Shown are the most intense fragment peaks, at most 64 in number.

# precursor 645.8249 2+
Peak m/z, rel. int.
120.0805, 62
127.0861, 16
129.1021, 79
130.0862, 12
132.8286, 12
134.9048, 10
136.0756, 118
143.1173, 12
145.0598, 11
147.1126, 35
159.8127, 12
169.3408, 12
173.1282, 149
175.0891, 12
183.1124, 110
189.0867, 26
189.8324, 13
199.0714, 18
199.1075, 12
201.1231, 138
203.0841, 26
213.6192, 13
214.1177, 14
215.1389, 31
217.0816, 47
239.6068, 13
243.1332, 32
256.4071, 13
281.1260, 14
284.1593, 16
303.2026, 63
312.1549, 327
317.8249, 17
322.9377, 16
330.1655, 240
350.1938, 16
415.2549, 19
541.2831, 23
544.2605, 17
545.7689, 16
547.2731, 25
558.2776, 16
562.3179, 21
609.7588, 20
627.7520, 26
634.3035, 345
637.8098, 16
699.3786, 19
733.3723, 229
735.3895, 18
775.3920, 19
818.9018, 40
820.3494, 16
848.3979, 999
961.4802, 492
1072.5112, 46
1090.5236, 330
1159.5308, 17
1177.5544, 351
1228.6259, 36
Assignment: LSEIDVSS(fo)EGVK
Reliability: 85%
Could also be: none of these (confidence 15%)
Theoretical neutral mass: 1289.6351 Da | Mass error: +0.1 ppm | Share of listed intensity explained: 84% | Source protein: EF-hand domain-containing protein D2 (EFHD2, Q96C19) | Protein positions: 177-188 | Neutral mass: 1289.635 Da | Residues whose order the peaks leave open: S8-E9, G10-V11
What each peak is:
129.1021 → y1-H2O
130.0862 → y1-NH3
147.1126 → y1
173.1282 → a2
183.1124 → b2-H2O
189.0867 → internal-SE-CO
199.0714 → internal-SE-H2O
201.1231 → b2
215.1389 → internal-EI-CO
217.0816 → internal-SE
243.1332 → internal-EI
303.2026 → y3
312.1549 → b3-H2O
330.1655 → b3
545.7689 → y10^2+
547.2731 → y5
558.2776 → b5
634.3035 → y6
733.3723 → y7
848.3979 → y8
961.4802 → y9
1072.5112 → y10-H2O
1090.5236 → y10
1177.5544 → y11

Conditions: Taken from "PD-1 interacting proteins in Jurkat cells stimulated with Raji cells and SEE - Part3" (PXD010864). Sample species: Homo sapiens. Affinity purification-mass spectrometry of Twin-Strep-tagged PD-1 expressed in Jurkat T cells to define the PD-1 interactome after contact with Raji B cells, with or without PD-L1 and the superantigen SEE. Cells were lysed before or 2 and 5 min after contact, with untagged PD-1 Jurkat cells as specificity controls, in three biological replicates. The runs here are peak lists from data-dependent runs used for spectral library building. Conditions of this sample: strain: Jurkat T cells with Raji B cells; material: cell lysate; extract: Strep-Tactin affinity purification of PD-1 complexes. Digestion was done with trypsin. Mass spectrometer used: Orbitrap Fusion Lumos. Fragment peaks have been charge-reduced to 1+ wherever their charge could be determined.